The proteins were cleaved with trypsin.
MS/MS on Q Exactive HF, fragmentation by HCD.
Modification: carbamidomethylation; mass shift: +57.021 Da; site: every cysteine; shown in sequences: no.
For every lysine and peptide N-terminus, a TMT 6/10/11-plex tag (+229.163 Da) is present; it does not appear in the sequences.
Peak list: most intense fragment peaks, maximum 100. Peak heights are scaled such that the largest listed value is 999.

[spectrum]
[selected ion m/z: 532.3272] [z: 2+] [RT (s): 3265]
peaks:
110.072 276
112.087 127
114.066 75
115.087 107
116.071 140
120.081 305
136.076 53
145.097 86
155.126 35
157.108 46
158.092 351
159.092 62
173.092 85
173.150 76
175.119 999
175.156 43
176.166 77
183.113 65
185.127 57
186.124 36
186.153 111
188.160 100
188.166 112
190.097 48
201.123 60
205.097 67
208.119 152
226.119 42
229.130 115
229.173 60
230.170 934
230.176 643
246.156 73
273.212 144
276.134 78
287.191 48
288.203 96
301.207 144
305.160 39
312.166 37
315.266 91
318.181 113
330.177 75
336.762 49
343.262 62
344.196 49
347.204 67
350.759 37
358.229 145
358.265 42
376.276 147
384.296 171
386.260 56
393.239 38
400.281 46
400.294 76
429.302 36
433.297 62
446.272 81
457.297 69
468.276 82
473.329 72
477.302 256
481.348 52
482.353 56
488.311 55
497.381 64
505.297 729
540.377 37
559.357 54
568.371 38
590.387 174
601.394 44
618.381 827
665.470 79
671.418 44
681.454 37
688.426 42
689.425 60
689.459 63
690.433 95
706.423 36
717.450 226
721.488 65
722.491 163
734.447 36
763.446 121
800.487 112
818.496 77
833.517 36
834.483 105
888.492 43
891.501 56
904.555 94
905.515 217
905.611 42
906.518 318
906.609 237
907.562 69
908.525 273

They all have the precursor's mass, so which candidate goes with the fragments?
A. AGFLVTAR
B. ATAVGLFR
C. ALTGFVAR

Choose A, AGFLVTAR. Matches among the b and y ions: 13 for A, 3 for B and 5 for C.

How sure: 99%
Interpreted peaks:
mz,ion
112.087,R-NH3 immonium
120.081,F immonium
157.108,y1-H2O
158.092,y1-NH3
175.119,y1
229.130,y2-NH3
230.170,cleaved tag
246.156,y2
273.212,a1
301.207,b1
318.181,GFL internal
330.177,y3-NH3
347.204,y3
358.229,b2
446.272,y4
477.302,a3
505.297,b3
559.357,y5
590.387,a4
618.381,b4
689.459,a5
706.423,y6
717.450,b5
763.446,y7
800.487,b6-H2O
818.496,b6